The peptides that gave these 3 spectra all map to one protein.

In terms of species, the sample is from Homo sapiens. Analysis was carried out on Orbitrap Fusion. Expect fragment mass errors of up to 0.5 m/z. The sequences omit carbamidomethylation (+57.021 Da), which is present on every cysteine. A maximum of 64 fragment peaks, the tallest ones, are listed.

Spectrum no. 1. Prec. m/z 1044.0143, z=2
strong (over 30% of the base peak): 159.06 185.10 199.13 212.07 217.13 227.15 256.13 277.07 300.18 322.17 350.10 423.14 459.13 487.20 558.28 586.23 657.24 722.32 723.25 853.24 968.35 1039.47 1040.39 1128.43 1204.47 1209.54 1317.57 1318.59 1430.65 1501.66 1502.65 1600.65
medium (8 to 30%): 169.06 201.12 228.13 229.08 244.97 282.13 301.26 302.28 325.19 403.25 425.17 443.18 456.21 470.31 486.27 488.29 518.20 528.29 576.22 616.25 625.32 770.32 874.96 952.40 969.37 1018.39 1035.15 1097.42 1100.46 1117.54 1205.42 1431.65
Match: FSDHVALLSVFQAWDDAR[Label:13C(6)15N(4)]
P(correct): 99%
Peak identities:
159.06 imm W
185.10 y1
217.13 b2-H2O
256.13 y2
322.17 a3
350.10 b3
459.13 a4
486.27 y4
487.20 b4
488.29 b4 13C
586.23 b5
657.24 b6
770.32 b7
952.40 b9-H2O
1018.39 y8
1035.15 prec-H2O 2+
1100.46 y9-NH3
1117.54 y9
1204.47 y10
1205.42 y10 13C
1317.57 y11
1318.59 y11 13C
1430.65 y12
1431.65 y12 13C
1501.66 y13
1502.65 y13 13C
1600.65 y14

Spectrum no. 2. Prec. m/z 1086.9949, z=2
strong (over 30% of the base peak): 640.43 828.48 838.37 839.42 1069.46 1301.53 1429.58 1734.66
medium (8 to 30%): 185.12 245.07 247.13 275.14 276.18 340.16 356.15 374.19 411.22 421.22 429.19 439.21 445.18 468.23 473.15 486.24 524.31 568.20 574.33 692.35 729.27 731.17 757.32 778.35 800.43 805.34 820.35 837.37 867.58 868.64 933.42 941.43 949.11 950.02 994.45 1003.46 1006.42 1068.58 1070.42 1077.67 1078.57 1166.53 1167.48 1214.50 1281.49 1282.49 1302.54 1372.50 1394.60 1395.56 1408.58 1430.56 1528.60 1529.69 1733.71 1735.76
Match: AENNSEVGASGYGVPGPTWDR[Label:13C(6)15N(4)]
P(correct): 99%
Peak identities:
185.12 y1
429.19 b4
468.23 y3-H2O
486.24 y3
820.35 y7-H2O or y16-H2O 2+
838.37 y7
839.42 y7 13C
941.43 b10-H2O
994.45 y9
1214.50 y11
1301.53 y12
1302.54 y12 13C
1372.50 y13
1429.58 y14
1430.56 y14 13C
1528.60 y15
1529.69 y15 13C

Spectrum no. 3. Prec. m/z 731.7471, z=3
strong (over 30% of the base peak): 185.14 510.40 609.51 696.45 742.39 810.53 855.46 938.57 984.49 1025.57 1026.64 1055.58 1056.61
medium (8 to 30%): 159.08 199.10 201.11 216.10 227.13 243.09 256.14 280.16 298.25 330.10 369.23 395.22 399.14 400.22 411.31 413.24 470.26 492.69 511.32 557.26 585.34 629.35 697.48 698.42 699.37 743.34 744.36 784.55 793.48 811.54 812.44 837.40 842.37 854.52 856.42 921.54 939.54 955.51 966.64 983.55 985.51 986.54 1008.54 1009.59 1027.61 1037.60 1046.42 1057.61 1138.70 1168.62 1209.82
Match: K[Label:13C(6)15N(2)]FESEILEAISQNSVVIIR[Label:13C(6)15N(4)]
P(correct): 99%
Peak identities:
185.14 y1
256.14 a2 or y4 2+
280.16 y2-H2O
298.25 y2
395.22 b3-H2O
411.31 y3
413.24 b3
492.69 b8 2+
510.40 y4
511.32 y4 13C
609.51 y5
629.35 b5
696.45 y6
697.48 y6 13C
742.39 b6
743.34 b6 13C
810.53 y7
811.54 y7 13C
837.40 b7-H2O
842.37 b15 2+
855.46 b7
856.42 b7 13C
921.54 y8-NH3
938.57 y8
939.54 y8 13C
955.51 y17 2+
984.49 b8
985.51 b8 13C
1008.54 y9-NH3
1009.59 y9-NH3 13C
1025.57 y9
1026.64 y9 13C
1055.58 b9
1056.61 b9 13C
1138.70 y10
1168.62 b10
1209.82 y11

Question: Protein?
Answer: ATP-dependent RNA helicase A (DHX9, Q08211).

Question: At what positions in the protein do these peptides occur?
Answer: AENNSEVGASGYGVPGPTWDR (121-141), KFESEILEAISQNSVVIIR (392-410), FSDHVALLSVFQAWDDAR (912-929).

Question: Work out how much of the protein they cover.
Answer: Covered: 58 of 1270 residues = 5%.